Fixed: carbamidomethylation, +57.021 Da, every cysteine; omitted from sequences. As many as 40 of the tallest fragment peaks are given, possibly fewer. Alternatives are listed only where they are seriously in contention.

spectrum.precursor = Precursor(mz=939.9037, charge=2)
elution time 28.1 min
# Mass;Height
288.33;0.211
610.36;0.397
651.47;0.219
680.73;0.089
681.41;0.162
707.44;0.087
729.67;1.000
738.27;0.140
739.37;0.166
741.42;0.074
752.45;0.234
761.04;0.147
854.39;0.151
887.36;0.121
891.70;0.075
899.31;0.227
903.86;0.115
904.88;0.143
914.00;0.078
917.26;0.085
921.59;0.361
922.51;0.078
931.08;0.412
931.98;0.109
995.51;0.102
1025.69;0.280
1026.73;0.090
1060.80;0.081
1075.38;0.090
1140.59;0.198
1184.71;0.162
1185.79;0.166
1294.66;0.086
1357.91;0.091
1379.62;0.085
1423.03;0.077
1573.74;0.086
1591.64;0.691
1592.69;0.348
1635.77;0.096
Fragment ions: 288.33: y2 +IR, 651.47: y5 +TFD, 752.45: y6 +T, 1025.69: y8 +CI, 1140.59: y9 +D, 1635.77: y13, 739.37: b6, 854.39: b7 +D, 1591.64: b13, 1294.66: y11-H2O, 1573.74: b13-H2O, 931.08: precursor-H2O++, 1026.73: y8 isotope, 1592.69: b13 isotope
Proposed sequence: KDYCGDDCITTFDIR
P(correct): 90%
Competing matches: none found
Theoretical neutral mass: 1877.7924 Da | Mass error: +0.2 ppm | Matched intensity: 43% | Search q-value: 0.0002

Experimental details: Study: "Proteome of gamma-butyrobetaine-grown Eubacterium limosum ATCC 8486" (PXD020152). The biological material was derived from Eubacterium limosum. Protein cleavage by trypsin. Which instrument? Orbitrap Fusion. The fragment scans are low resolution (about ±0.5 m/z).